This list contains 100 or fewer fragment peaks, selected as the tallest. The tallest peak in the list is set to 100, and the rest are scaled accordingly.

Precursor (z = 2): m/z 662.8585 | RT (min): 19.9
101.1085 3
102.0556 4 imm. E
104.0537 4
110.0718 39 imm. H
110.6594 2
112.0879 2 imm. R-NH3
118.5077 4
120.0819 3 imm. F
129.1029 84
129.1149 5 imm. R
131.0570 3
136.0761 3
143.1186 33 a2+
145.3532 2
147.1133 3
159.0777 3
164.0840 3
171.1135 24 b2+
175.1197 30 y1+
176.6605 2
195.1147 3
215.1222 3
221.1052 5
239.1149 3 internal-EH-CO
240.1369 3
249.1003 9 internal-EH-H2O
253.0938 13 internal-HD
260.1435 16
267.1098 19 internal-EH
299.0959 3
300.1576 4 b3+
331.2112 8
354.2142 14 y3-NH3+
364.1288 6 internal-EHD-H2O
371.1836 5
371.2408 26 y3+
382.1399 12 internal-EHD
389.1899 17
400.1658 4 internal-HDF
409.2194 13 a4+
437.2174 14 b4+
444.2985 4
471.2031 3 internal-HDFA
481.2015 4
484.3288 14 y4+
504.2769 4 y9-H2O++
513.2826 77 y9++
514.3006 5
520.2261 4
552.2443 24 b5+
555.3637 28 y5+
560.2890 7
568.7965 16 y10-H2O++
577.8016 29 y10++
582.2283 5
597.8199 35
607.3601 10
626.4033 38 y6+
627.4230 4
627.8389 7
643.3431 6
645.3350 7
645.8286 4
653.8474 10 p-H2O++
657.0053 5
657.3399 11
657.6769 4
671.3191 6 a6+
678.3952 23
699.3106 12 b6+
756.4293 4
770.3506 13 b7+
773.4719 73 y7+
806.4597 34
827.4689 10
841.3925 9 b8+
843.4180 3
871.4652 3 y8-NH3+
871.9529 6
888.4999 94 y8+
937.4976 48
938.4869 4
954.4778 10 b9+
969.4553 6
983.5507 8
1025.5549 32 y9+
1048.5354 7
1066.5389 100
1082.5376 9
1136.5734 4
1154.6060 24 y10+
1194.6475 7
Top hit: AVEHDFAALPVR
Match probability: 99%
Molecular formula: C60H93N17O17
Monoisotopic mass: 1323.6935 Da
Precursor mass error: +6.7 ppm
Cleavages seen: 9 of 11
Organism: Acididesulfobacillus acetoxydans
Probably co-isolated: MKEMQAYIGVR/2 at m/z 663.34, with 260.1435: b2+, 331.2112: y3+, 389.1899: b3+, 444.2985: y4+, 520.2261: b4+, 607.3601: y5+, 678.3952: y6+, 806.4597: y7+, 937.4976: y8+, 1066.5389: y9+

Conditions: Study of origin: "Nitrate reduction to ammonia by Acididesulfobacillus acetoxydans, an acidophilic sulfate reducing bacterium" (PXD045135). Organism: Acididesulfobacillus acetoxydans. Experimental condition: strain: DSM 29876; material: cells; medium: anoxic basal medium with glycerol and yeast extract; time: mid-exponential phase; treatment: nitrate as electron acceptor (20 mM nitrate). Digestion was done with trypsin. Run on Orbitrap Exploris 480, fragmented with HCD.